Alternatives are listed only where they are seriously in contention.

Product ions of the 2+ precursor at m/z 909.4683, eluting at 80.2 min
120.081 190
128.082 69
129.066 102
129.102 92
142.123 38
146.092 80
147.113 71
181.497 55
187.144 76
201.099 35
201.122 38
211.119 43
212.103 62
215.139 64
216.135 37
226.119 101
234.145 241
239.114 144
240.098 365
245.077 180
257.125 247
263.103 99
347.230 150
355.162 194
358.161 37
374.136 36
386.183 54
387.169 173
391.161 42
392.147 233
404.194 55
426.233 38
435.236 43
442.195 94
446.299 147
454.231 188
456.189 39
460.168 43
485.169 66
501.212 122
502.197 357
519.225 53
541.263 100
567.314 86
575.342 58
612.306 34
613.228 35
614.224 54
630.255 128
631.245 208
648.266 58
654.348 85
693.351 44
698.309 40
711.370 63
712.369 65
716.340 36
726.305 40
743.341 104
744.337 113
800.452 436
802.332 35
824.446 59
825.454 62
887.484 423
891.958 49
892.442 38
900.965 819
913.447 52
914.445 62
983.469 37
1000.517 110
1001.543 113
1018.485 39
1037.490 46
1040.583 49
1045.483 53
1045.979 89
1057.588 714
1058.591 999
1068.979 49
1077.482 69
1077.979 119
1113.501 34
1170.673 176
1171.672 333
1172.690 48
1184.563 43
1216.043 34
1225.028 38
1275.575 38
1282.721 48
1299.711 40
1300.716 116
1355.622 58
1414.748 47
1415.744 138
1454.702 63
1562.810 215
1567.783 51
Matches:
- QQFDQ(deam)IGLSPQEVISK (secure, 99%)
PTMs: deamidation on Q5 | Elemental formula: C80H128N20O28 | Calculated monoisotopic mass: 1816.9207 Da | Explained intensity: 59% | Precursor neutral mass: 1816.922 Da
Explained peaks: 120.081 immonium F, 129.102 y1-H2O+, 147.113 y1+, 201.122 internal LS, 216.135 y2-H2O+, 226.119 internal PQ, 234.145 y2+, 239.114 b2-H2O+, 240.098 b2-NH3+, 245.077 internal DQ(deam), 257.125 b2+, 263.103 internal FD, 347.230 y3+, 355.162 internal PQE, 358.161 internal DQ(deam)I, 386.183 b3-H2O+, 387.169 b3-NH3+, 391.161 internal QFD, 392.147 internal FDQ(deam), 404.194 b3+, 426.233 internal LSPQ, 435.236 y8-H2O++, 442.195 internal SPQE, 446.299 y4+, 454.231 internal PQEV, 501.212 b4-H2O+, 502.197 b4-NH3+, 519.225 b4+, 567.314 internal PQEVI, 575.342 y5+, 630.255 b5-H2O+, 648.266 b5+, 654.348 internal PQEVIS, 743.341 b6-H2O+, 800.452 y7+, 887.484 y8+, 900.965 prec-NH3++, 913.447 b8-H2O+, 1018.485 b9+, 1057.588 y10+, 1170.673 y11+, 1299.711 y12+, 1355.622 b12-NH3+, 1414.748 y13+

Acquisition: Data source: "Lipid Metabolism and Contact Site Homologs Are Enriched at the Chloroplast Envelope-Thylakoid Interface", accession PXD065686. The sample under study is from Lathyrus oleraceus. Pea chloroplasts were lysed, and membranes were separated on discontinuous then continuous sucrose gradients. Fractions were TCA-precipitated, gel-loaded and digested in-gel with trypsin. Peptides were run by nano-LC-MS/MS on a CSH C18 column with an Orbitrap Eclipse and searched with Mascot. Conditions of this sample: material: chloroplast membrane fraction; extract: sucrose gradient membrane fraction, in-gel tryptic digest. The proteins underwent trypsin digestion. Data were collected on Orbitrap Eclipse.